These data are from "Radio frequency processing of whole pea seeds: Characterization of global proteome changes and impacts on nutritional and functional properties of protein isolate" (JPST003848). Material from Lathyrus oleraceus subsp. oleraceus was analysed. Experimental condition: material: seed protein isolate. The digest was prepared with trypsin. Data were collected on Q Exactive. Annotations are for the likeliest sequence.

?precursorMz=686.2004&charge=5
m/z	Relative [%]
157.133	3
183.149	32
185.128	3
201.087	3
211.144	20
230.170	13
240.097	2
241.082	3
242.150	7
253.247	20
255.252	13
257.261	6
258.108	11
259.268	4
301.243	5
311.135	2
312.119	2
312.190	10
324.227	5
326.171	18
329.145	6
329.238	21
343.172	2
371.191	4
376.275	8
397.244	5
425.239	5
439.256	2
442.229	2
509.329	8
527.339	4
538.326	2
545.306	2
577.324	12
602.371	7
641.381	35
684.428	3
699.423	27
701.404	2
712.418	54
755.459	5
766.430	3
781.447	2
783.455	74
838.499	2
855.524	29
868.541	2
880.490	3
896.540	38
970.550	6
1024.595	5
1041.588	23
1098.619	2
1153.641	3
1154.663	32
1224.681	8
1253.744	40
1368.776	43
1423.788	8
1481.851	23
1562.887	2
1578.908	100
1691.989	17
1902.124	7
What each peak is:
157.133,int(AL-CO)
183.149,int(PI-CO)
185.128,int(AL)
201.087,int(EA)
211.144,int(PI)
230.170,whole tag
240.097,int(QE-H2O)
242.150,int(LQ)
258.108,int(QE)
301.243,a1
311.135,int(QEA-H2O)
312.190,int(TPI)
324.227,int(PIL)
326.171,int(PLD)
329.145,int(QEA)
329.238,b1
343.172,int(ADR)
371.191,int(LQE)
376.275,y1
425.239,int(PLDV)
439.256,int(LPLD)
442.229,int(ALQE)
509.329,b3-H2O
527.339,b3
538.326,int(PLDVL)
602.371,y3
641.381,b4
684.428,a5
699.423,y4
712.418,b5
755.459,a6
766.430,b6-NH3
781.447,y12-NH3(2+)
783.455,b6
838.499,y5-NH3
855.524,y5
868.541,a7
896.540,b7
970.550,y6
1024.595,b8
1041.588,y7
1153.641,b9
1154.663,y8
1224.681,b10
1253.744,y9
1368.776,y10
1481.851,y11
1578.908,y12
1691.989,y13
1902.124,y15
Best candidate: [+229.1629]-VPTNAALQEALSTPILPLDVLADRPPEK[+229.1629] - high
Mods: a TMT 6/10/11-plex tag on the N-terminus and a TMT 6/10/11-plex tag on K28
Mass error: +3.4 ppm
Intensity explained: 90%
From protein: Translocon-associated protein subunit beta (KIW84_033159, A0A9D4XV76)
Position in protein: 138-165
Taxon: Pisum sativum
Neutral mass: 3425.966 Da